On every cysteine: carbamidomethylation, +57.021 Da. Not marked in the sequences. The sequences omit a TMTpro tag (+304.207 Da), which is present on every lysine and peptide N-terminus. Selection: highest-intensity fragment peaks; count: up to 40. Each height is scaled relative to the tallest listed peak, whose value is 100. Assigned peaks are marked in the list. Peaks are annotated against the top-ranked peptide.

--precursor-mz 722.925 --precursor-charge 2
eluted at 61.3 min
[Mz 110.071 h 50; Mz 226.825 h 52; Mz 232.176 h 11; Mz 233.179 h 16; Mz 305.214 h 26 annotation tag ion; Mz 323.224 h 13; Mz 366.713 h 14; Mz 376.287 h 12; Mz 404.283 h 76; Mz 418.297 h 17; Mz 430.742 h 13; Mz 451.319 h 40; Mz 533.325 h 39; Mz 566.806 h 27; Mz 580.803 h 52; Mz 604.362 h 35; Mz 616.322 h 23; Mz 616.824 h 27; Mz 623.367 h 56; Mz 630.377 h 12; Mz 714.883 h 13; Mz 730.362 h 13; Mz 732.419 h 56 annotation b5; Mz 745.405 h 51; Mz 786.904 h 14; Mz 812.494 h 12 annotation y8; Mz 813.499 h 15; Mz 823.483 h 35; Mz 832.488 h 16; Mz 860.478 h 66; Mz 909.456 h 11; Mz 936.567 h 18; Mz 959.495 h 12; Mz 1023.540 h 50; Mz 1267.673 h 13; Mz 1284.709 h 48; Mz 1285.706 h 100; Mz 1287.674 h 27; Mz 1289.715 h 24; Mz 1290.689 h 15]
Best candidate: GGVDVLVATPGR
Conf.: 60%
Lower-ranked matches: something unlisted, 40%
Likely co-fragmented peptide: LDAQQYHALTVGDK (3+), giving y1 (451.319), b2 (533.325), b3 (604.362), y3 (623.367), y5 (823.483), b5 (860.478), y6 (936.567), b6 (1023.540)

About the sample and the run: The digest was prepared with trypsin. The data come from Orbitrap Fusion Lumos.